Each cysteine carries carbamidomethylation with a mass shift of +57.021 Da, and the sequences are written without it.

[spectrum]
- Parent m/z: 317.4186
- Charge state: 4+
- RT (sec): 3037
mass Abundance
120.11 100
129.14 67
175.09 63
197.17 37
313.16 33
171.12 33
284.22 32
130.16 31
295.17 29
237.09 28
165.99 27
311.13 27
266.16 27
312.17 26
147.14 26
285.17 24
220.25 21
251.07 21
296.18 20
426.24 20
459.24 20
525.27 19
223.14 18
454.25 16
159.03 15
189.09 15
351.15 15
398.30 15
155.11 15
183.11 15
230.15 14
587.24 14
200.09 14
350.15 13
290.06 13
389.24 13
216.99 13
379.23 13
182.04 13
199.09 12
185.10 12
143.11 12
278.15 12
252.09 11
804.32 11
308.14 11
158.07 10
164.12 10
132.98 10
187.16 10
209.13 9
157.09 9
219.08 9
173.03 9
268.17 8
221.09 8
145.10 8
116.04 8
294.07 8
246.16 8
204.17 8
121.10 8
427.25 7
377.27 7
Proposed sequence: IVHLGCGAFHR
Probability correct: 98%
Modifications: only the fixed ones
Elemental formula: C56H87N19O13S
Share of listed intensity explained: 26%
Bonds covered: 4 of 10
Protein match: D-mannonate oxidoreductase (uxuB, P39160)
Protein's organism: Escherichia coli
Neutral mass: 1265.645 Da
Residues the ladder does not order: I1-H3, G5-C6, G7-H10
Fragment matches: 120.11: immonium F; 157.09: y1-H2O or y2^2+; 158.07: y1-NH3; 175.09: y1; 185.10: a2; 295.17: y2-NH3; 313.16: prec-H2O^4+; 350.15: b3; 459.24: y3 or y8^2+; 587.24: y5; 804.32: y7

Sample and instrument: The sample was prepared from Escherichia coli. Experimental condition: material: cells. Proteins were proteolysed with trypsin. The instrument in this experiment was Orbitrap Fusion Lumos. Low-resolution MS/MS; allow 0.5 m/z on fragment masses.